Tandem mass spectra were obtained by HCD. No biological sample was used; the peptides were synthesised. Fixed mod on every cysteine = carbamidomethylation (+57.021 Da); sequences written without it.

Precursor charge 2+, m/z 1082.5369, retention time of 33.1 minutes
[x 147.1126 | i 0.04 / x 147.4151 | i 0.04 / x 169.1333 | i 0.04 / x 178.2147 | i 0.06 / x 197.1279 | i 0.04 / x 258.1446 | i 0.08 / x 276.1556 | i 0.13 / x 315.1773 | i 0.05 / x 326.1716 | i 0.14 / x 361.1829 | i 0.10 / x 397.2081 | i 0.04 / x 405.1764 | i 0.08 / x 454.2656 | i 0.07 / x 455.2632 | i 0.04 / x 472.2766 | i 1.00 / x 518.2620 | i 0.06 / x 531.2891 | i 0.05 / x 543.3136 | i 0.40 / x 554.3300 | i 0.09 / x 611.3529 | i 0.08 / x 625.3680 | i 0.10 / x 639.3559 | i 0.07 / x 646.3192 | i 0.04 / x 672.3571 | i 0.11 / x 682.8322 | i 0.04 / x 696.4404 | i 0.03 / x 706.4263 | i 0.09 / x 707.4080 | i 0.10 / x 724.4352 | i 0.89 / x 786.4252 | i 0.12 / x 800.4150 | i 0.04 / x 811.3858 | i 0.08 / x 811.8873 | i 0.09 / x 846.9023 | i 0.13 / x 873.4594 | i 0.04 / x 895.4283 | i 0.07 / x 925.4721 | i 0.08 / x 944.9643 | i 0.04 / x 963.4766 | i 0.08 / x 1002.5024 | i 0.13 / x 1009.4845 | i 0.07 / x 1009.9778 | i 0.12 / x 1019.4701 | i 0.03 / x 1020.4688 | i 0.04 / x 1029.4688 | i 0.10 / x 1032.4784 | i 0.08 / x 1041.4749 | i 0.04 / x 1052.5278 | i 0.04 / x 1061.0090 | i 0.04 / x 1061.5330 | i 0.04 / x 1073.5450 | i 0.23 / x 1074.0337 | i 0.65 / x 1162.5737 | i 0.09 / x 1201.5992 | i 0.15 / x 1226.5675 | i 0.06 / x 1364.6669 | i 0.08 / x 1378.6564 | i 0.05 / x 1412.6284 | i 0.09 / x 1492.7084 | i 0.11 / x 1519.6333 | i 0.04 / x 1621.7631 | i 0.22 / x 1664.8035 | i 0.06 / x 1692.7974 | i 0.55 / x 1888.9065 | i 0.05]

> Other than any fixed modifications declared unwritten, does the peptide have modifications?
No.

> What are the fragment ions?
147.1126 [y(1) +K], 276.1556 [y(2) +E], 472.2766 [y(4) +PV], 543.3136 [y(5) +A], 672.3571 [y(6) +E], 800.4150 [y(7) +Q], 963.4766 [y(8) +Y], 1162.5737 [y(10) +AQ], 646.3192 [y(11)^2 +E], 1378.6564 [y(12) +S], 315.1773 [b(3) +RAS], 639.3559 [b(6) +PNL], 786.4252 [b(7) +F], 873.4594 [b(8) +S], 1002.5024 [b(9) +E], 1073.5450 [b(10) +A], 1201.5992 [b(11) +Q], 1364.6669 [b(12) +Y], 682.8322 [b(12)^2], 1492.7084 [b(13) +Q], 1621.7631 [b(14) +E], 811.3858 [b(14)^2], 1692.7974 [b(15) +A], 846.9023 [b(15)^2], 895.4283 [b(16)^2 +P], 1888.9065 [b(17) +V], 944.9643 [b(17)^2], 1009.4845 [b(18)^2 +E], 258.1446 [y(2)-H2O], 454.2656 [y(4)-H2O], 1664.8035 [a(15)], 1074.0337 [p-NH3^2], 169.1333 [internal-PV-CO], 197.1279 [internal-PV], 326.1716 [internal-PVE], 397.2081 [internal-EAPV], 811.8873 [b(14)^2+i], 1009.9778 [b(18)^2+i]

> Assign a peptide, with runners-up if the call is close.
RASPNLFSEAQYQEAPVEK, 99%

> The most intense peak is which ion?
m/z 472.2766 = y(4); the last 4 residues (PVEK), charge 1+.

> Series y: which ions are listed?
y1, y2, y4, y5, y6, y7, y8, y10, y11 and y12.

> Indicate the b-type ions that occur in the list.
b3, b6, b7, b8, b9, b10, b11, b12, b13, b14, b15, b16, b17 and b18.

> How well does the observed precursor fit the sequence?
The expected m/z is 1082.5371, making the error -0.2 ppm.